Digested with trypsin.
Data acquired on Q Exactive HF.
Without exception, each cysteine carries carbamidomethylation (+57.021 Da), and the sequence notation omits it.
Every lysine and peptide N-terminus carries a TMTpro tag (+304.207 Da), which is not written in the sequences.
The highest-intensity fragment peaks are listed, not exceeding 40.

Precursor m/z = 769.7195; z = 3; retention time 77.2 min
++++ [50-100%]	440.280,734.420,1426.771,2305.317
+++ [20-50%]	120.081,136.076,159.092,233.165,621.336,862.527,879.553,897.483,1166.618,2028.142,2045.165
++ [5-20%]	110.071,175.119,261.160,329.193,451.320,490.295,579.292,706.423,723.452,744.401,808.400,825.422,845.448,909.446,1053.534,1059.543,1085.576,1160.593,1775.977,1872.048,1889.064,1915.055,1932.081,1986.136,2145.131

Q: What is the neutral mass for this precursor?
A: First m/z − 1.00728, then × 3: 2306.137 Da.

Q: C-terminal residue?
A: Arginine (R)

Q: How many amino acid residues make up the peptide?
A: It has 17 residues.

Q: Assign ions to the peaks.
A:
175.119 y1
579.292 y5
808.400 y7
909.446 y8
490.295 b2
621.336 b3
734.420 b4
897.483 b5
744.401 y7-CH4SO
845.448 y8-CH4SO
1059.543 y10-CH4SO
1160.593 y11-CH4SO
706.423 a4
136.076 imm(Y)
159.092 imm(W)

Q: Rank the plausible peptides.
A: GQMIYWTDVTTQGSM[Oxidation]IR
Estimated confidence: 99%

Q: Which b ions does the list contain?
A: b2, b3, b4 and b5.

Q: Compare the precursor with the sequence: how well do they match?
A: m/z (calc) = 769.7193; error = +0.3 ppm.

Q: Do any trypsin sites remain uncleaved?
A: Zero.

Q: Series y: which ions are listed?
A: y1, y5, y7 and y8.